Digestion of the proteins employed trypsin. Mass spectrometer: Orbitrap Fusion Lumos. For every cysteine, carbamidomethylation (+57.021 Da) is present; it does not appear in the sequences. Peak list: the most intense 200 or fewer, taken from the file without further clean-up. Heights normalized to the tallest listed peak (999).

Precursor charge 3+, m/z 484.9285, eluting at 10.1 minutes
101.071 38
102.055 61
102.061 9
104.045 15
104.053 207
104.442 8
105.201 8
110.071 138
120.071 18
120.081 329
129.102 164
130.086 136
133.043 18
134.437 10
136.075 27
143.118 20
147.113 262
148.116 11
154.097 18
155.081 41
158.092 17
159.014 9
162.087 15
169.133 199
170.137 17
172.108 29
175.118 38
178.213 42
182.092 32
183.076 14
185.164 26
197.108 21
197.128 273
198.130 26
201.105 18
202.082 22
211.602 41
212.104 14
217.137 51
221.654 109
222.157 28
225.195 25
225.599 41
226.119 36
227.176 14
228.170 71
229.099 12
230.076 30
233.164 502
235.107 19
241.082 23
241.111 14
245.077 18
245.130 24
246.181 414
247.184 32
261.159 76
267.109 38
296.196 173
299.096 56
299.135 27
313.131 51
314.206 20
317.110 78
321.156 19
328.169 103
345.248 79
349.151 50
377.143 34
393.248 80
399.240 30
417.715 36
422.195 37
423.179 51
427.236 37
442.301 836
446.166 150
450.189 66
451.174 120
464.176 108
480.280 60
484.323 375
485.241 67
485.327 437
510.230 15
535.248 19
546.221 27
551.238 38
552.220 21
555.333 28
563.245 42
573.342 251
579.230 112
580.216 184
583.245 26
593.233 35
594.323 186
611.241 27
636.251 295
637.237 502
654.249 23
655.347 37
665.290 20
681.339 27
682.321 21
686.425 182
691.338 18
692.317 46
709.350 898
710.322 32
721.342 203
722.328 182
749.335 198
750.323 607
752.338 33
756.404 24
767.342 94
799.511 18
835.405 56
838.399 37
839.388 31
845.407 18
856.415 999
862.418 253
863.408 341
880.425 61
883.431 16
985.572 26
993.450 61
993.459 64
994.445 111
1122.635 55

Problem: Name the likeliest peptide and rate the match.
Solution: QAMHEGLLMPVVK
ID confidence: 99%
Alternatives: n/a

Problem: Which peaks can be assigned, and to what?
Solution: 101.071 a1, 102.055 imm(E), 104.053 imm(M), 110.071 imm(H), 129.102 y1-H2O, 130.086 y1-NH3, 147.113 y1, 148.116 y1 iso1, 169.133 int(PV-CO), 170.137 int(PV-CO) iso1, 172.108 a2, 182.092 b2-H2O, 183.076 b2-NH3, 197.128 int(PV), 198.130 int(PV) iso1, 201.105 int(MP-CO), 217.137 int(LM-CO), 221.654 y4(2+), 222.157 y4(2+) iso1, 225.599 b4-H2O(2+), 227.176 int(LL), 228.170 y2-H2O, 229.099 int(MP), 245.130 int(LM), 246.181 y2, 247.184 y2 iso1, 267.109 int(HE), 296.196 int(PVV), 313.131 b3-H2O, 328.169 int(MPV), 345.248 y3, 427.236 int(MPVV), 442.301 y4, 450.189 b4-H2O, 451.174 b4-NH3, 573.342 y5, 579.230 b5-H2O, 580.216 b5-NH3, 636.251 b6-H2O, 637.237 b6-NH3, 686.425 y6, 749.335 b7-H2O, 750.323 b7-NH3, 767.342 b7, 799.511 y7, 862.418 b8-H2O, 863.408 b8-NH3, 880.425 b8, 985.572 y9, 993.459 b9-H2O, 994.445 b9-NH3, 1122.635 y10

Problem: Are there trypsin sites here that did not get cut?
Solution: It has none.

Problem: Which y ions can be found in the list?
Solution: y1, y2, y3, y4, y5, y6, y7, y9 and y10.

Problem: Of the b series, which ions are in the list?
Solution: b7 and b8.

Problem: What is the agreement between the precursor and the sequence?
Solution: theoretical_mz=484.9282; error=+0.5 ppm.